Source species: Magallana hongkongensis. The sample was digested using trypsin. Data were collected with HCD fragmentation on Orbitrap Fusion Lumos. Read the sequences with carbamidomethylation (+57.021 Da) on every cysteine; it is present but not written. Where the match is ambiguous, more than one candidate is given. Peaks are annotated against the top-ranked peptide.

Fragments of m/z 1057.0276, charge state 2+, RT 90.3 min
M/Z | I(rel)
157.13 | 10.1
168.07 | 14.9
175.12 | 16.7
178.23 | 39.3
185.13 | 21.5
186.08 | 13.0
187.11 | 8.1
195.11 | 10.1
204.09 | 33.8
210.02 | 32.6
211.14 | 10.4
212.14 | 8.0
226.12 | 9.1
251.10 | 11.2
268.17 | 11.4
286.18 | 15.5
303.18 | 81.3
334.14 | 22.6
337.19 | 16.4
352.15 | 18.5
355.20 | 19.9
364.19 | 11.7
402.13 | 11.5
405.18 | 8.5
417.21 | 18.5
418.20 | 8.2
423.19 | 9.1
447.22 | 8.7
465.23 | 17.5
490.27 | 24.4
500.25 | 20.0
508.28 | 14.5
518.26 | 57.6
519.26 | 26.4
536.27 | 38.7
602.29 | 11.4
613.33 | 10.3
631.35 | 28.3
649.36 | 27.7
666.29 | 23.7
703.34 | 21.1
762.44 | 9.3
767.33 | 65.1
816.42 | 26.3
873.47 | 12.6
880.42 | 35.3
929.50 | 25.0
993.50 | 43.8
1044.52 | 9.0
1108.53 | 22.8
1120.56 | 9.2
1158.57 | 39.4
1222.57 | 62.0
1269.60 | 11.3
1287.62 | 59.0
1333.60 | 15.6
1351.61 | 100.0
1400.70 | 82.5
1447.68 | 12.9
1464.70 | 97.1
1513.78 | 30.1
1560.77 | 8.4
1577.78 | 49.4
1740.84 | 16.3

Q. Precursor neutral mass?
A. Taking the proton mass 1.00728 off the m/z and then multiplying by 2 gives 2112.041 Da.

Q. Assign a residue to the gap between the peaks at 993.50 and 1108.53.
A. Difference 115.03, in line with aspartate (D) (residue mass 115.03).

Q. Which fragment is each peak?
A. 157.13 a2+, 175.12 y1+, 185.13 b2+, 251.10 int SY, 268.17 b3-H2O+, 286.18 b3+, 303.18 y2+, 334.14 int TSY-H2O, 352.15 int TSY, 355.20 b4-H2O+, 364.19 int SYI, 418.20 y3+, 465.23 int LTSY, 508.28 a5+, 518.26 b5-H2O+, 519.26 y4+, 536.27 b5+, 602.29 y5-CH4SO+, 631.35 b6-H2O+, 649.36 b6+, 666.29 y5+, 703.34 y6-CH4SO+, 762.44 b7+, 767.33 y6+, 816.42 y7-CH4SO+, 873.47 b8-H2O+, 880.42 y7+, 929.50 y8-CH4SO+, 993.50 y8+, 1044.52 y9-CH4SO+, 1108.53 y9+, 1120.56 b10+, 1158.57 y10-CH4SO+, 1222.57 y10+, 1287.62 y11-CH4SO+, 1333.60 y11-H2O+, 1351.61 y11+, 1400.70 y12-CH4SO+, 1447.68 y12-NH3+, 1464.70 y12+, 1513.78 y13-CH4SO+, 1577.78 y13+, 1740.84 y14+

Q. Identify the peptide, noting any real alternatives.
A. ALTSYIIENDLLTM[Oxidation]TDQR
Reliability: 0.99
Not ruled out: nothing close